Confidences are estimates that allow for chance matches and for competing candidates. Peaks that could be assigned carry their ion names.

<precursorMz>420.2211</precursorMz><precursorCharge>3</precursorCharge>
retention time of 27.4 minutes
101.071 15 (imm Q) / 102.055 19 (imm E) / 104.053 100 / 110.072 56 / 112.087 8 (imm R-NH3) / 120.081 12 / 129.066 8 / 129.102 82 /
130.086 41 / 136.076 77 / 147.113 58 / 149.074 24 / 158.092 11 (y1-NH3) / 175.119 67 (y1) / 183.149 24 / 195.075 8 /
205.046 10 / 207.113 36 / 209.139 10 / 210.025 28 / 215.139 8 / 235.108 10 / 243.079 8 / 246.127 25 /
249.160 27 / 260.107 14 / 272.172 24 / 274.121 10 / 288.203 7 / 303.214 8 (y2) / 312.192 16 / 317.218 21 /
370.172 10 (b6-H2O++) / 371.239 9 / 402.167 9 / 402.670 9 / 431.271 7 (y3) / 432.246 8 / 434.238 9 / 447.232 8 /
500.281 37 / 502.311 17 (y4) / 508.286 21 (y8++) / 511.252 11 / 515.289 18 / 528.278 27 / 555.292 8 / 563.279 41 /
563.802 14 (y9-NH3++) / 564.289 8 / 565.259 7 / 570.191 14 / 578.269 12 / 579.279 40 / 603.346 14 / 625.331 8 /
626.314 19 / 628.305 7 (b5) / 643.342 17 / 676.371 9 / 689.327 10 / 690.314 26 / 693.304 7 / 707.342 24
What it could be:
  (fo)-SQDRLEAQKR: 0.35

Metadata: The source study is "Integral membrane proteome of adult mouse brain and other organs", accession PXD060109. Organism of origin: Mus musculus. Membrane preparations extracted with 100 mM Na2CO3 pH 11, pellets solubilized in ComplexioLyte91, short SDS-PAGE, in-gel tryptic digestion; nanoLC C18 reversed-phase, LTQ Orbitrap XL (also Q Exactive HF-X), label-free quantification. Conditions of this sample: genotype: wild type; material: kidney; extract: integral membrane fraction (carbonate-extracted); time: adult. Digest: trypsin.